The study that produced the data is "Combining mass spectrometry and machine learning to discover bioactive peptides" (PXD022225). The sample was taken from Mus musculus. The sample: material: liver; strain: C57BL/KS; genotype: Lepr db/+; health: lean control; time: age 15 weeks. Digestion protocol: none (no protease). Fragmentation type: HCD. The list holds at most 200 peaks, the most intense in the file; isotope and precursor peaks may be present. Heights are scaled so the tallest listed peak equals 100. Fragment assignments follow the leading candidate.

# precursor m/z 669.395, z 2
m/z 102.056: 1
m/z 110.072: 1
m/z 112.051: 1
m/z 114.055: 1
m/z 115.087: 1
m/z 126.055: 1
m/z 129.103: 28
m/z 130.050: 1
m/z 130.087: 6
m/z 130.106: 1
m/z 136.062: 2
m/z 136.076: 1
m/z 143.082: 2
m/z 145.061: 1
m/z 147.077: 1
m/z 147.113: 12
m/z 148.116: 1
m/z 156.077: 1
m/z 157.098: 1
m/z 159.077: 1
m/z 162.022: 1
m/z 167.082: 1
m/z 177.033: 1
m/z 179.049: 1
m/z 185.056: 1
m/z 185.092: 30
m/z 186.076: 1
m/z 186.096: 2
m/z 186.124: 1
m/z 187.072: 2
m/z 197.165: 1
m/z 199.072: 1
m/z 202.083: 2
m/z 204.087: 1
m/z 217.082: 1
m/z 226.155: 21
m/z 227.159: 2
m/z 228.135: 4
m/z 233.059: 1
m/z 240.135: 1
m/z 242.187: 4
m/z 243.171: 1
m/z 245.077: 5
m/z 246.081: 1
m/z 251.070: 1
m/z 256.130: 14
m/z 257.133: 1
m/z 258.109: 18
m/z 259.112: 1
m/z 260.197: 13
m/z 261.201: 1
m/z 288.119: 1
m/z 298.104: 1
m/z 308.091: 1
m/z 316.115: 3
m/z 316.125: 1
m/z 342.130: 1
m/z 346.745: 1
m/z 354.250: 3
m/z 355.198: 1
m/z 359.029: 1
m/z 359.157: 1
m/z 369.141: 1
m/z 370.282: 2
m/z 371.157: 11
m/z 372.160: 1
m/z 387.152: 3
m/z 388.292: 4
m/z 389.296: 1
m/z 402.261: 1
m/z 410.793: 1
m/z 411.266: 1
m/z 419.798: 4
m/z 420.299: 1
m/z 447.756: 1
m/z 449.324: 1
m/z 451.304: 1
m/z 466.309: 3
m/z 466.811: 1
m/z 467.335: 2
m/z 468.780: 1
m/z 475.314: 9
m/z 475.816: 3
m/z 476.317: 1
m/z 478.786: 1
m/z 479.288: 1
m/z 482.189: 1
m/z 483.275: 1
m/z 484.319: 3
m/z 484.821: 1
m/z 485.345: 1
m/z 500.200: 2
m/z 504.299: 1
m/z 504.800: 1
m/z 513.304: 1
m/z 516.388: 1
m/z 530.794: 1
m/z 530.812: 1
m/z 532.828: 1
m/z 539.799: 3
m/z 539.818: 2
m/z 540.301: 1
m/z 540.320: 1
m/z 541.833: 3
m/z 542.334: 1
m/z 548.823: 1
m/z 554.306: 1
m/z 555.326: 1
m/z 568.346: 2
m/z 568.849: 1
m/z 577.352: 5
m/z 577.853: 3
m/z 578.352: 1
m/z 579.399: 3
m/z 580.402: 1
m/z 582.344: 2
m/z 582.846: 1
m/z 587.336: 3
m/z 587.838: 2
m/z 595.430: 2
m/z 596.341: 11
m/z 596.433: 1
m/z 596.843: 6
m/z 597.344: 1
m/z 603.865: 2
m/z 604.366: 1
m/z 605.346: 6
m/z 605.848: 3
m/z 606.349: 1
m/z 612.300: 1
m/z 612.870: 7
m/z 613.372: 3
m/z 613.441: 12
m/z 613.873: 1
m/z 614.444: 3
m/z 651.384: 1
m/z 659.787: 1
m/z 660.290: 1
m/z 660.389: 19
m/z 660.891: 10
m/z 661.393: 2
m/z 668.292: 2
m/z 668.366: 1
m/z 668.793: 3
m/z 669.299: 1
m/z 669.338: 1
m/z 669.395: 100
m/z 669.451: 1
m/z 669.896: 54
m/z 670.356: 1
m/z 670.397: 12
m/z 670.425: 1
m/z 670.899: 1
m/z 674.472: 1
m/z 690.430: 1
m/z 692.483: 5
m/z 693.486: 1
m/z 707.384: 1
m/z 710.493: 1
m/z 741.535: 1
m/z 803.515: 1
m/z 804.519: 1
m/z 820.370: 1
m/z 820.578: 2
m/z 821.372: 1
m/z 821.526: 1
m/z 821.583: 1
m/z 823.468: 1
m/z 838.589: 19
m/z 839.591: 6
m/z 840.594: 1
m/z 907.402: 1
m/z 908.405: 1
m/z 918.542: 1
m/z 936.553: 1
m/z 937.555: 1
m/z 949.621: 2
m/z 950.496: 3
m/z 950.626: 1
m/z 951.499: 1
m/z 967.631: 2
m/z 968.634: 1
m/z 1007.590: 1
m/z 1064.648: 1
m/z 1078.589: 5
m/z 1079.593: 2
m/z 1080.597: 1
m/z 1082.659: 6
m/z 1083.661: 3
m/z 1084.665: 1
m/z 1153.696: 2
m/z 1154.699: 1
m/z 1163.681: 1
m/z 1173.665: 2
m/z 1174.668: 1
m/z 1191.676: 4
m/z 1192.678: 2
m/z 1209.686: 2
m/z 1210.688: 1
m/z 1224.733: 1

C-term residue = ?
Lysine [K].

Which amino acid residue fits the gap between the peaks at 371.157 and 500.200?
The gap equals 129.043 and corresponds to glutamate (E), which has a residue mass of 129.043.

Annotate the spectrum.
147.11 y_1 +K; 260.20 y_2 +L; 388.29 y_3 +K; 516.39 y_4 +K; 613.44 y_5 +P; 741.54 y_6 +K; 838.59 y_7 +P; 419.80 y_7++; 967.63 y_8 +E; 484.32 y_8++; 1082.66 y_9 +D; 541.83 y_9++; 1153.70 y_10 +A; 577.35 y_10++; 1224.73 y_11 +A; 612.87 y_11++; 114.06 b_1 +[Acetyl]-A; 185.09 b_2 +A; 256.13 b_3 +A; 371.16 b_4 +D; 500.20 b_5 +E; 950.50 b_9; 1078.59 b_10 +K; 539.80 b_10++; 1191.68 b_11 +L; 596.34 b_11++; 129.10 y_1-H2O; 130.09 y_1-NH3; 242.19 y_2-H2O; 243.17 y_2-NH3; 370.28 y_3-H2O; 949.62 y_8-H2O; 475.31 y_8-H2O++; 1064.65 y_9-H2O; 532.83 y_9-H2O++; 568.35 y_10-H2O++; 603.87 y_11-H2O++; 167.08 b_2-H2O; 482.19 b_5-H2O; 530.79 b_10-H2O++; 1173.67 b_11-H2O; 587.34 b_11-H2O++; 157.10 a_2; 228.14 a_3; 1163.68 a_11; 660.39 precursor-H2O++; 669.40 precursor++; 115.09 int. AA-CO; 143.08 int. AA; 159.08 int. AD-CO; 187.07 int. AD; 217.08 int. DE-CO; 226.16 int. PK; 245.08 int. DE; 258.11 int. AAD; 298.10 int. ADE-H2O; 316.12 int. ADE; 342.13 int. DEP; 354.25 int. KPK; 355.20 int. EPK; 387.15 int. AADE; 451.30 int. PKPK; 467.34 int. PKKL; 579.40 int. PKPKK; 692.48 int. PKPKKL; 102.06 E immonium; 130.11 y_1-H2O 13C; 148.12 y_1 13C; 186.10 b_2 13C; 227.16 int. PK 13C; 246.08 int. DE 13C; 257.13 b_3 13C; 259.11 int. AAD 13C; 261.20 y_2 13C; 372.16 b_4 13C; 389.30 y_3 13C; 420.30 y_7++ 13C; 475.82 y_8-H2O++ 13C; 476.32 y_8-H2O++ 13C2; 484.82 y_8++ 13C; 540.30 b_10++ 13C; 542.33 y_9++ 13C; 568.85 y_10-H2O++ 13C; 577.85 y_10++ 13C; 578.35 y_10++ 13C2; 580.40 int. PKPKK 13C; 587.84 b_11-H2O++ 13C; 596.84 b_11++ 13C; 597.34 b_11++ 13C2; 604.37 y_11-H2O++ 13C; 613.37 y_11++ 13C; 613.87 y_11++ 13C2; 614.44 y_5 13C; 660.89 precursor-H2O++ 13C; 661.39 precursor-H2O++ 13C2; 669.90 precursor++ 13C; 670.40 precursor++ 13C2; 670.90 precursor++ 13C3; 693.49 int. PKPKKL 13C; 839.59 y_7 13C; 840.59 y_7 13C2; 950.63 y_8-H2O 13C; 951.50 b_9 13C; 968.63 y_8 13C; 1079.59 b_10 13C; 1080.60 b_10 13C2; 1083.66 y_9 13C; 1084.67 y_9 13C2; 1154.70 y_10 13C; 1174.67 b_11-H2O 13C; 1192.68 b_11 13C

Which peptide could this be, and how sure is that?
[Acetyl]-AAADEPKPKKLK (prob. 99%)

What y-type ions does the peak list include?
y1, y2, y3, y4, y5, y6, y7, y8, y9, y10 and y11.

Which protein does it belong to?
Adenosine kinase (Adk, P55264), residues 2 to 13; it is shared, with other genes numbering 1.

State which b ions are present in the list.
b1, b2, b3, b4, b5, b9, b10 and b11.